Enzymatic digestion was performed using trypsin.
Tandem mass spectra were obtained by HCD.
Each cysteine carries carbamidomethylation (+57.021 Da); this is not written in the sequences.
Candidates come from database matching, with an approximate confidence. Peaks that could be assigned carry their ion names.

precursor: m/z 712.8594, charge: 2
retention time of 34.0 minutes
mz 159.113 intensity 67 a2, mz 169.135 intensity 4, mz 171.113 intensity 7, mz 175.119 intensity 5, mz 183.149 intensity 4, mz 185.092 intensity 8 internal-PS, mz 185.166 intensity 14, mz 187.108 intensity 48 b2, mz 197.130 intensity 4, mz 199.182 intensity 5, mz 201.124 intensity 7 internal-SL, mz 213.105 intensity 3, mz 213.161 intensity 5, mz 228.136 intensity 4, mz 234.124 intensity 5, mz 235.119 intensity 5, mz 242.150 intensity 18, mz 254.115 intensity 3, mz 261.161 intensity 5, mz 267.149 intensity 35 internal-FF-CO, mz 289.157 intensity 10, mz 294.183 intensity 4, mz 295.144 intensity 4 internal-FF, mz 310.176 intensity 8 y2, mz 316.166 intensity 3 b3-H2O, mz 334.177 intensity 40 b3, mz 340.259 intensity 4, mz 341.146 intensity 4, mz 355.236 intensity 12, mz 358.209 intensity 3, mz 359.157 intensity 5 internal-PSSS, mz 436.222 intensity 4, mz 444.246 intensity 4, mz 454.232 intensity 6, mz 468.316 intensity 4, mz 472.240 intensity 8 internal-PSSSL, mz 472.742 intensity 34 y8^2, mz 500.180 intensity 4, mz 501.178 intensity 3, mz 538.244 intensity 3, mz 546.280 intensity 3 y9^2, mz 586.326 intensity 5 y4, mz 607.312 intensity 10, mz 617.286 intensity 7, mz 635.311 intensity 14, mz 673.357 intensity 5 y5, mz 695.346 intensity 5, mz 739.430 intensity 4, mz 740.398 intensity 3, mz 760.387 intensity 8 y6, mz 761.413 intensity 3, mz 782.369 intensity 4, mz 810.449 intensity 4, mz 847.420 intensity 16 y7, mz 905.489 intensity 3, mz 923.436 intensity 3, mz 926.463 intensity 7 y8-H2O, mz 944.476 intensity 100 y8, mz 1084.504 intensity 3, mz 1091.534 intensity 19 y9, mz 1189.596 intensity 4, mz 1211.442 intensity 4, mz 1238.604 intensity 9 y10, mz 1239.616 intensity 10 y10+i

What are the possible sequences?
SVFFPSSSLYYK, 0.99

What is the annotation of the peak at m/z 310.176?
m/z 310.176 is identified as y2, representing the last 2 residues (YK), charge 1+.